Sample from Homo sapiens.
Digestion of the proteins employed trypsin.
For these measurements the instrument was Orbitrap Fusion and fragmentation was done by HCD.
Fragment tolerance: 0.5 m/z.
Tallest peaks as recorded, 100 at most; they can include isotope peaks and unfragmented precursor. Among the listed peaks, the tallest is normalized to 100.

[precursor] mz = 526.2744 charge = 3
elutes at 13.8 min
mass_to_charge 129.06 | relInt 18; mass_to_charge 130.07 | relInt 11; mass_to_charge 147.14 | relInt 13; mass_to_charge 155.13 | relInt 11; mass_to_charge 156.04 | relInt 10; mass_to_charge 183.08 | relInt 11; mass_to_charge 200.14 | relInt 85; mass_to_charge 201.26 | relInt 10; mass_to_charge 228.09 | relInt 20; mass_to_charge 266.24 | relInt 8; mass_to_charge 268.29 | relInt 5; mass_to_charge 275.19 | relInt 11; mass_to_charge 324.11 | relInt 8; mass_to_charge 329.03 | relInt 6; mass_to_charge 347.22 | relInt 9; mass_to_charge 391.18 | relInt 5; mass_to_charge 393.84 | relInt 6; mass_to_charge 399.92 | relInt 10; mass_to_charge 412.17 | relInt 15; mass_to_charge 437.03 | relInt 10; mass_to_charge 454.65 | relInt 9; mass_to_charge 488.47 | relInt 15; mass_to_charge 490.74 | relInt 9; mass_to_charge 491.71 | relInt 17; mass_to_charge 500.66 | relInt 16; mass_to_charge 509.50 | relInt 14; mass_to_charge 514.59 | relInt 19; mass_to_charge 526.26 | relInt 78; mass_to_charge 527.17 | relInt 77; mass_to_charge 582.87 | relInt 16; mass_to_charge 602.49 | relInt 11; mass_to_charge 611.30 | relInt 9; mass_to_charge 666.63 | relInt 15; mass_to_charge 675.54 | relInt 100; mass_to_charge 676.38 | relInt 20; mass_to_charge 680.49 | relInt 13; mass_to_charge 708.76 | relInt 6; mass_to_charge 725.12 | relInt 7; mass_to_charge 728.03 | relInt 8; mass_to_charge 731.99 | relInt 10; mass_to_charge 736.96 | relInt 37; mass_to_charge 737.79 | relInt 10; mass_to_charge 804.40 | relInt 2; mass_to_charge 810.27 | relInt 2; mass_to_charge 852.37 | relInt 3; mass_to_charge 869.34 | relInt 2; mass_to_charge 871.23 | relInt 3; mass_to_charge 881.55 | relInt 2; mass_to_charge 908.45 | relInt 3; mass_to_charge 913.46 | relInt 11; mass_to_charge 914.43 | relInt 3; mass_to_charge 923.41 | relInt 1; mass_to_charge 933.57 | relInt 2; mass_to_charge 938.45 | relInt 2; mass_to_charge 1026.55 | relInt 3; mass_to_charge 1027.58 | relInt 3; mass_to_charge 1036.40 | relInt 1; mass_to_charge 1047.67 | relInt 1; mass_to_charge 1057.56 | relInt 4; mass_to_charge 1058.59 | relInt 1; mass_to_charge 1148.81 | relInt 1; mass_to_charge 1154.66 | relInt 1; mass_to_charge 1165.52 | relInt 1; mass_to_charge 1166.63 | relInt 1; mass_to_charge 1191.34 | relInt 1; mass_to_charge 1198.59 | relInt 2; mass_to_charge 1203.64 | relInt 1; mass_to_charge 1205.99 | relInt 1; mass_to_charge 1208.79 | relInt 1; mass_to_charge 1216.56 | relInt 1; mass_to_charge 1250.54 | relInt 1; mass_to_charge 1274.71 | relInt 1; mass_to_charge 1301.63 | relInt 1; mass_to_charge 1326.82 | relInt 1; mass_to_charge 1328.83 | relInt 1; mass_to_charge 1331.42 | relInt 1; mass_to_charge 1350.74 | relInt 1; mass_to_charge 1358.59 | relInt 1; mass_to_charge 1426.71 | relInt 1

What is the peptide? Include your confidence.
NLGEHIDEEKHKK (confidence 0.99)

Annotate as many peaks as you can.
- y1-H2O, 129.06
- y1, 147.14
- a2, 200.14
- b2, 228.09
- y2, 275.19
- y6(2+), 399.92
- y3, 412.17
- b8(2+), 454.65
- y12(3+), 488.47
- y11(2+), 675.54
- y12(2+), 731.99
- b8, 908.45
- y7, 913.46
- y7+i, 914.43
- y8, 1026.55
- b10, 1165.52
- b10+i, 1166.63

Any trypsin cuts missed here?
n = 2; after K10 and K12.